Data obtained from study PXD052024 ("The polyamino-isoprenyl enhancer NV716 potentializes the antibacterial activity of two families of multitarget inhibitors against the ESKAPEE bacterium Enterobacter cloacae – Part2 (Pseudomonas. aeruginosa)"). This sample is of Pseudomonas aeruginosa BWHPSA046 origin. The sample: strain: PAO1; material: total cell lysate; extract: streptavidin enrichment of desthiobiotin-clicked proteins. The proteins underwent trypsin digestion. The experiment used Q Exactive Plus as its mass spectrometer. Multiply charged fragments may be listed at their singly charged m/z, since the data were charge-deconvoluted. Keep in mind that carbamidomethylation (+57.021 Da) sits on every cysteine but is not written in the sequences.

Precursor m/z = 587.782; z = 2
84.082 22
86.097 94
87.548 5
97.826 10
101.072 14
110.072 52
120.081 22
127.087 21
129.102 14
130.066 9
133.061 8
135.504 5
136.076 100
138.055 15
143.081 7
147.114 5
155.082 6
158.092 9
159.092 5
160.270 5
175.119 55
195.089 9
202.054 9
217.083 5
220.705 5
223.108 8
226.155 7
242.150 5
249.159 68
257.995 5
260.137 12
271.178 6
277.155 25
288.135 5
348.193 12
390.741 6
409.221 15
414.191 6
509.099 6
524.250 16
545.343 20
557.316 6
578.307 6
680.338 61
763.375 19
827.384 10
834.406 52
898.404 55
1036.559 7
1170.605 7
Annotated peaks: 136.08 imm(Y), 86.10 imm(L/I), 249.16 a2, 680.34 y6, 898.40 y8, 175.12 y1, 277.16 b2, 763.38 y7-CH4SO, 524.25 y4, 409.22 y3, 348.19 b3, 158.09 y1-NH3, 414.19 y7^2
Candidate sequences:
- LYAM[Oxidation]GVDAYR (confidence 0.99)
Formula: C52H79N13O16S
Calculated mass: 1173.5488 Da
Explained intensity: 56%
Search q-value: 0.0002
Neutral mass: 1173.549 Da
Residues whose order the peaks leave open: L1-Y2, G5-V6, A8-Y9